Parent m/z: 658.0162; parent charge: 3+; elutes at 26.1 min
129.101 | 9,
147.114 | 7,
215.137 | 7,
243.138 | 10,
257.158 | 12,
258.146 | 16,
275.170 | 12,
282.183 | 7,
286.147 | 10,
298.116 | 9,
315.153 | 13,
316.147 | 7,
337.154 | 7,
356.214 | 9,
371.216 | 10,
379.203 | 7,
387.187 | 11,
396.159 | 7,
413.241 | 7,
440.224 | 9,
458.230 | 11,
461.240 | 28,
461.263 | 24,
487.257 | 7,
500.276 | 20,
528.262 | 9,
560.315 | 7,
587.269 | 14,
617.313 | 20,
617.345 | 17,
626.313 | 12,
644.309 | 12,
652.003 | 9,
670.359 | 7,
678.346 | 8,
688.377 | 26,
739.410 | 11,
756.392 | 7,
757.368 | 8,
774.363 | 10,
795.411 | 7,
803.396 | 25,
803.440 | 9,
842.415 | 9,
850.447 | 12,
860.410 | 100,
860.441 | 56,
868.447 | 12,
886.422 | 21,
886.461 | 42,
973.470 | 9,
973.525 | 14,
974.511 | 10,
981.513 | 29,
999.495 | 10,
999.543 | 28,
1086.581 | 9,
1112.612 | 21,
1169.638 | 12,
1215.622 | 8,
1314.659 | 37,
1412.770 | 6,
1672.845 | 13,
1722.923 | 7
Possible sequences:
- LSVADTGIELLGDAGVWQK 0.99
Monoisotopic mass: 1971.0313 Da
Precursor mass error: -2.3 ppm
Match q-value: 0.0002
Measured neutral mass: 1971.027 Da
Order not shown by the fragments: L1-V3, D5-G7
Peaks accounted for: 129.101 [y1-H2O]; 147.114 [y1]; 257.158 [y2-H2O]; 258.146 [y2-NH3]; 275.170 [y2]; 282.183 [b3-H2O]; 356.214 [int. IEL]; 371.216 [b4]; 387.187 [int. VADT]; 413.241 [int. GIEL]; 461.240 [y3]; 487.257 [y9^2+]; 560.315 [y4]; 617.345 [y5]; 626.313 [b7-H2O]; 644.309 [b7]; 652.003 [p-H2O^3+]; 688.377 [y6]; 739.410 [b8-H2O]; 803.396 [y7]; 842.415 [y8-H2O]; 860.441 [y8]; 868.447 [b9-H2O]; 886.461 [b9]; 973.525 [y9]; 981.513 [b10-H2O]; 999.543 [b10]; 1086.581 [y10]; 1112.612 [b11]; 1169.638 [b12]; 1215.622 [y11]; 1412.770 [b15]; 1672.845 [y16]

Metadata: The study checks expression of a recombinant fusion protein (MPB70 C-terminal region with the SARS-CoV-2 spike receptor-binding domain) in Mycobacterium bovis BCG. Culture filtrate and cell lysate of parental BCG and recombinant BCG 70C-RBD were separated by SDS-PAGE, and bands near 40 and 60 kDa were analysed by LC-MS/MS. Recorded for this sample: organism: Mycobacterium bovis BCG; medium: Sauton medium; extract: SDS-PAGE gel band, in-gel trypsin digest. The peptides come from proteins digested with trypsin. MS used: TripleTOF 5600.